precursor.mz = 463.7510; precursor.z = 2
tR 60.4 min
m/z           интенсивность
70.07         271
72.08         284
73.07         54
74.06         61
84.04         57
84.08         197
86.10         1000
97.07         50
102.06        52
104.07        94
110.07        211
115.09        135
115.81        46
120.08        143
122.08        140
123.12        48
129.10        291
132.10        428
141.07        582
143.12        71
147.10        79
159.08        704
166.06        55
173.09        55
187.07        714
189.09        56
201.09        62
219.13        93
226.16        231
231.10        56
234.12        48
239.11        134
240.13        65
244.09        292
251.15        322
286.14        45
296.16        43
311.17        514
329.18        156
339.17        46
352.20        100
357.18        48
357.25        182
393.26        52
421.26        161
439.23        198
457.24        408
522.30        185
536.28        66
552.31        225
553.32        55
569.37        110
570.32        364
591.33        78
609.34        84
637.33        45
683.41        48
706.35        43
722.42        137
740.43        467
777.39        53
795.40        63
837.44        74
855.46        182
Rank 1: ADGLIHTSL [99%]
Modified residues: none | Molecular formula: C40H67N11O14 | Theoretical neutral mass: 925.4869 Da | Share of listed intensity explained: 58% | Backbone bonds with an ion: 7 of 8
Ion assignments: 86.10 [imm L/I], 187.07 [b2], 159.08 [a2], 740.43 [y7], 132.10 [y1], 457.24 [y4], 570.32 [y5], 251.15 [int IH], 244.09 [b3], 552.31 [y5-H2O], 110.07 [imm H], 439.23 [y4-H2O], 855.46 [y8], 329.18 [a4], 722.42 [y7-H2O], 239.11 [int HT], 352.20 [int IHT], 219.13 [y2], 837.44 [y8-H2O], 795.40 [b8], 74.06 [imm T], 189.09 [int TS], 777.39 [b8-H2O], 683.41 [y6], 357.18 [b4], 339.17 [b4-H2O], 286.14 [int DGL]

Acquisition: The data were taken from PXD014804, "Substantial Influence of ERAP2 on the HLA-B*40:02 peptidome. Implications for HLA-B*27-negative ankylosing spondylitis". organism=Homo sapiens. Keep in mind that nobody digested this sample with a protease before measuring it. Fragmentation: HCD; instrument: Q Exactive.